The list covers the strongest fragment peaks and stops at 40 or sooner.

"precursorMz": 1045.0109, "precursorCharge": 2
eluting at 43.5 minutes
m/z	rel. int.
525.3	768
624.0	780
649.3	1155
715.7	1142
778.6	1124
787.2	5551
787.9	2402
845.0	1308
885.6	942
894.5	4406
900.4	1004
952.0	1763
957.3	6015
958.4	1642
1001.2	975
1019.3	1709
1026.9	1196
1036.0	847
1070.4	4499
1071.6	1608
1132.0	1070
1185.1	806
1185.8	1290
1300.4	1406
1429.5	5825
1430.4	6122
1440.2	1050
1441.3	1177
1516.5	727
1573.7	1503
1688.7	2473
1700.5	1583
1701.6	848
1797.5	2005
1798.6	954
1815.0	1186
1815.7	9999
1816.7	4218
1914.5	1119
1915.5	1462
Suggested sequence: SVDVDGSPFDIGGGHFLDVR
Match probability: 0.99
Mods: none | Precursor error: +7.7 ppm | Protein match: UDP-galactopyranose mutase (C8U37_10244, A0A2T5IQ39) | Protein's organism: Trichococcus patagoniensis | Observed mass: 2088.007 Da
Interpreted peaks: 649.3 = y5, 715.7 = y13 2+, 787.2 = y15 2+, 845.0 = y16 2+, 894.5 = y17 2+, 900.4 = y8, 952.0 = y18 2+, 957.3 = y9, 958.4 = y9 isotope, 1001.2 = b10-H2O or y19 2+, 1019.3 = b10, 1036.0 = prec-H2O 2+, 1070.4 = y10, 1071.6 = y10 isotope, 1429.5 = y13, 1430.4 = y13 isotope, 1516.5 = y14, 1573.7 = y15, 1688.7 = y16, 1700.5 = b17, 1701.6 = b17 isotope, 1797.5 = b18-H2O, 1798.6 = b18-H2O isotope, 1815.7 = b18, 1816.7 = b18 isotope

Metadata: The sample was obtained from Trichococcus patagoniensis. Sample details: strain: DSM 18806T; material: cells; treatment: growth at 30 °C; extract: French press lysate, in-gel tryptic digest; fraction: gel slice b. Cleavage enzyme: trypsin. Run on LTQ Orbitrap, fragmented with CID. Fragment tolerance: 0.5 m/z.